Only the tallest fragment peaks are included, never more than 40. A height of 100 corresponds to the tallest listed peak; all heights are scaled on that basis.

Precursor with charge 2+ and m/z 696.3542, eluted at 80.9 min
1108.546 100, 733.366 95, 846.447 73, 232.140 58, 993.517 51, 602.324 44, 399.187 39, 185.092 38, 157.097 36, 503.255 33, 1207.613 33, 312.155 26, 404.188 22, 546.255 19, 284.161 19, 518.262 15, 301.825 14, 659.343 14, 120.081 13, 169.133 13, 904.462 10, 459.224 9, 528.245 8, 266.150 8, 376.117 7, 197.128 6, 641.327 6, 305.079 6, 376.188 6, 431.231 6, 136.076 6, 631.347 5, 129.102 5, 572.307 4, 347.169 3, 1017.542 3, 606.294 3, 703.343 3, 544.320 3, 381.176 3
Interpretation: SPVDFLMVVGDGR (0.99)
Modifications: none; Elemental formula: C61H98N16O19S; Theoretical neutral mass: 1390.6915 Da; Intensity explained: 93%; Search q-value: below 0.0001; Source protein: Uncharacterized protein (SMACR_01474, A0A8S8ZUC3); Position in protein: 842-854; Species: Sordaria macrospora; Observed mass: 1390.694 Da
Peak assignments:
- F immonium, 120.081
- a2, 157.097
- internal PV-CO, 169.133
- b2, 185.092
- internal PV, 197.128
- y2, 232.140
- b3-H2O, 266.150
- b3, 284.161
- internal PVD, 312.155
- y3, 347.169
- internal DFL, 376.188
- b4-H2O, 381.176
- b4, 399.187
- y4, 404.188
- internal PVDF, 459.224
- y5, 503.255
- a5, 518.262
- b5-H2O, 528.245
- b5, 546.255
- internal PVDFL, 572.307
- y6, 602.324
- a6, 631.347
- b6-H2O, 641.327
- b6, 659.343
- internal PVDFLM, 703.343
- y7, 733.366
- y8, 846.447
- y9, 993.517
- y10, 1108.546
- y11, 1207.613

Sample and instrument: Sample origin: Sordaria macrospora. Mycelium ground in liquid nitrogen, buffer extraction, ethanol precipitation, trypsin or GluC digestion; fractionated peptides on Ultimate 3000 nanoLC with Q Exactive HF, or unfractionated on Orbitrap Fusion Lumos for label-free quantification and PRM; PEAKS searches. Conditions of this sample: strain: R19027 (wild type); genotype: wild type; genome: PRJNA391581; material: mycelium; time: 7 days; medium: BMM liquid medium; method: trypsin digestion, pH 8. Peptides were generated by digestion with trypsin.